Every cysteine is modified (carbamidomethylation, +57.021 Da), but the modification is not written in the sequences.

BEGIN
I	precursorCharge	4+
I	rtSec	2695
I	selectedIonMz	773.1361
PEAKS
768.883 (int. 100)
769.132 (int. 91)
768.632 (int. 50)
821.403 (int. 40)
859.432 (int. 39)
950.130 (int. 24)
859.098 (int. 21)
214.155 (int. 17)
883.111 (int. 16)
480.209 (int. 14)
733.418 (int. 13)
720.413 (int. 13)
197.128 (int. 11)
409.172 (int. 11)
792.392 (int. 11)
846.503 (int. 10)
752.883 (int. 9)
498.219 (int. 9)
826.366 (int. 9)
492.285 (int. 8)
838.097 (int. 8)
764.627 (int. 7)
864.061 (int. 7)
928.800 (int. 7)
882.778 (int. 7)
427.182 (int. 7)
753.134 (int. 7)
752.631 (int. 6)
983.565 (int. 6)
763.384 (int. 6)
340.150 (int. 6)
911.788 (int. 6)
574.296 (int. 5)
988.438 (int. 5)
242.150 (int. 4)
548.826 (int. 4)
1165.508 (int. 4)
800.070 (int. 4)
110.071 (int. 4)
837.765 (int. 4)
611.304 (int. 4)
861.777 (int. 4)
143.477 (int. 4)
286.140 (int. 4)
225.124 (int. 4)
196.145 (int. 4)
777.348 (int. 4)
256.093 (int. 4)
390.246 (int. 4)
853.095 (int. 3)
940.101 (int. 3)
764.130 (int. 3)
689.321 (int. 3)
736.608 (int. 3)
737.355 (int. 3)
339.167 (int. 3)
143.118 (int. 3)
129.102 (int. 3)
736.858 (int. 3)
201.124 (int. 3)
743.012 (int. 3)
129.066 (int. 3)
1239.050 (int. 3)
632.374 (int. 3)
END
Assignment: QIDSALSSGTVM(+15.99)RDSNGEEIHLTLESRK [very strong, 99%]
Modified residues: oxidation on M12 | Error: +1.9 ppm | Bonds covered: 13 of 27 | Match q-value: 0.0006 | From protein: Condensin complex subunit dpy-26 (dpy-26, G5EGE9) | Species: Caenorhabditis elegans | Stretches of unproven order: Q1-I2, G9-E19, L24-E25, S26-K28
Fragment matches: 390.246: y3; 632.374: y5; 733.418: y6; 846.503: y7; 983.565: y8; 492.285: y8^2; 548.826: y9^2; 763.384: y20^3; 792.392: y21^3; 821.403: y22^3; 859.098: y23^3; 882.778: y24^3; 911.788: y25^3; 950.130: y26^3; 242.150: b2; 129.102: y1-H2O; 225.124: b2-NH3; 339.167: b3-H2O; 340.150: b3-NH3; 427.182: b4-NH3; 498.219: b5-NH3; 611.304: b6-NH3; 988.438: b19-H2O^2; 214.155: a2; 768.632: parent-H2O^4; 768.883: parent-NH3^4; 201.124: LS internal; 110.071: imm(H); 769.132: parent-NH3^4+i; 859.432: y23^3+i; 883.111: y24^3+i

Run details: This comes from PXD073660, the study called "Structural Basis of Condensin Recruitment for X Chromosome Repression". The specimen is from Caenorhabditis elegans. Conditions of this sample: treatment: BS3 cross-linking; dose: 0.5 mM BS3; extract: in-gel trypsin digest of cross-linked bands. Enzymatic digestion was performed using trypsin. The instrument used was Orbitrap Ascend.